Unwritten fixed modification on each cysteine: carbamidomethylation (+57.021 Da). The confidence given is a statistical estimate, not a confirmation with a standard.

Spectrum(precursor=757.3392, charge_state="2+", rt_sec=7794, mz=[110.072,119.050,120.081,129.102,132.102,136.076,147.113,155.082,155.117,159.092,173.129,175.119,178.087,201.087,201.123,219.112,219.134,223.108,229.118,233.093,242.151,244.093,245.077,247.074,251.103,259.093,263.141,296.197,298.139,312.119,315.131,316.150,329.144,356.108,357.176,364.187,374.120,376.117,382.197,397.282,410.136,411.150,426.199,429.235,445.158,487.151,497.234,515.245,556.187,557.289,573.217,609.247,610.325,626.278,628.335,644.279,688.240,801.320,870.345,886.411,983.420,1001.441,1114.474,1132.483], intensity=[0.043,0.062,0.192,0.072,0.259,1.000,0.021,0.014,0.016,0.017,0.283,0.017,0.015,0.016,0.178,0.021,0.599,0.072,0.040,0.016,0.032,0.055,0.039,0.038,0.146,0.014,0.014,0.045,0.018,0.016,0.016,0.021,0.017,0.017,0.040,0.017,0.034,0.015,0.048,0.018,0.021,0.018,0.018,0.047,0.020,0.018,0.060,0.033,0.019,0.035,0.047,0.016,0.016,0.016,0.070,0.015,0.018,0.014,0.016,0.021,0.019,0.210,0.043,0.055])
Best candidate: LSLDQAEEDMYSL
Assignment confidence: 0.99
Calculated monoisotopic mass: 1512.6654 Da
Precursor error: -1.0 ppm
Intensity explained: 80%
Bond coverage: 9 of 12
Protein match: EF-hand domain-containing protein (NEMVEDRAFT_v1g153193, A8DV03)
Species: Nematostella vectensis
Measured neutral mass: 1512.664 Da
Cleavage: one end was not made by the enzyme
Fragment assignments: y1 132.10; y2 219.13; y3 382.20; b2 201.12; b4 429.24; b5 557.29; b6 628.34; b8 886.41; b9 1001.44; b10 1132.48; y3-H2O 364.19; b3-H2O 296.20; b6-H2O 610.33; b10-H2O 1114.47; a2 173.13; AE internal 201.09; YS-CO internal 223.11; LD internal 229.12; YS-H2O internal 233.09; DQ internal 244.09; ED internal 245.08; DM internal 247.07; YS internal 251.10; EE internal 259.09; SLD-H2O internal 298.14; DQA internal 315.13; SLD internal 316.15; QAE internal 329.14; EED-H2O internal 356.11; LDQ internal 357.18; EED internal 374.12; EDM internal 376.12; DMY internal 410.14; AEED internal 445.16; Y immonium 136.08

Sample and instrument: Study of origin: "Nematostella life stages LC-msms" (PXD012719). Biological source: Nematostella vectensis. enzyme=trypsin. For these measurements the instrument was Q Exactive and fragmentation was done by HCD.